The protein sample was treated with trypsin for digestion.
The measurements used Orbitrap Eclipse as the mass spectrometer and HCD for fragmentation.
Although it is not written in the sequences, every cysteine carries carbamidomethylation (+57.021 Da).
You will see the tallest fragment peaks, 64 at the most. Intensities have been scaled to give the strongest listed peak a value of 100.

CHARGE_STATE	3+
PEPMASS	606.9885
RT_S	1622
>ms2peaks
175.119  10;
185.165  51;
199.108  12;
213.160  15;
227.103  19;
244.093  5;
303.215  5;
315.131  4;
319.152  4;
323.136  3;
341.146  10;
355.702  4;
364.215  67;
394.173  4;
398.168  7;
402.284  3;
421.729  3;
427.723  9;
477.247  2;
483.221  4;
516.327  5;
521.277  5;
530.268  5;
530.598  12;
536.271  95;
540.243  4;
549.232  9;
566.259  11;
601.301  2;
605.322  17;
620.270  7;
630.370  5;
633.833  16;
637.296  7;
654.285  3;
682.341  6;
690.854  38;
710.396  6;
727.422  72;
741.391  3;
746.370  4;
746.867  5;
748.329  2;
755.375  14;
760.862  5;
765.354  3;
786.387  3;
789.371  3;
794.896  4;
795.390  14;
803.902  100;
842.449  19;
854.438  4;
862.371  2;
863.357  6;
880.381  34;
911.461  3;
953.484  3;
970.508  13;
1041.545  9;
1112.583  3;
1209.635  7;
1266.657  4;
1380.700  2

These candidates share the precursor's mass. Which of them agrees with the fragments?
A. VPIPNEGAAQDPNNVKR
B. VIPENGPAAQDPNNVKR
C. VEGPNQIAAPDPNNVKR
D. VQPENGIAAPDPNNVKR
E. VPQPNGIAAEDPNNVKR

B, peptide VIPENGPAAQDPNNVKR. Matched b and y ion counts: 14 for A, 22 for B, 9 for C, 9 for D and 9 for E.

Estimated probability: 99%
Annotation:
m/z 175.119: y1
m/z 303.215: y2
m/z 402.284: y3
m/z 516.327: y4
m/z 630.370: y5
m/z 727.422: y6
m/z 364.215: y6 2+
m/z 842.449: y7
m/z 421.729: y7 2+
m/z 970.508: y8
m/z 1041.545: y9
m/z 521.277: y9 2+
m/z 1112.583: y10
m/z 1209.635: y11
m/z 605.322: y11 2+
m/z 1266.657: y12
m/z 633.833: y12 2+
m/z 1380.700: y13
m/z 690.854: y13 2+
m/z 755.375: y14 2+
m/z 803.902: y15 2+
m/z 213.160: b2
m/z 710.396: y6-NH3
m/z 355.702: y6-NH3 2+
m/z 953.484: y8-NH3
m/z 477.247: y8-NH3 2+
m/z 682.341: y13-NH3 2+
m/z 746.370: y14-H2O 2+
m/z 746.867: y14-NH3 2+
m/z 794.896: y15-H2O 2+
m/z 795.390: y15-NH3 2+
m/z 536.271: b5-NH3
m/z 185.165: a2
m/z 199.108: PE-CO internal
m/z 227.103: PE internal
m/z 244.093: EN internal
m/z 315.131: AQD internal
m/z 323.136: PEN-H2O internal
m/z 341.146: PEN internal
m/z 398.168: PENG internal
m/z 483.221: PAAQD internal
m/z 566.259: PENGPA internal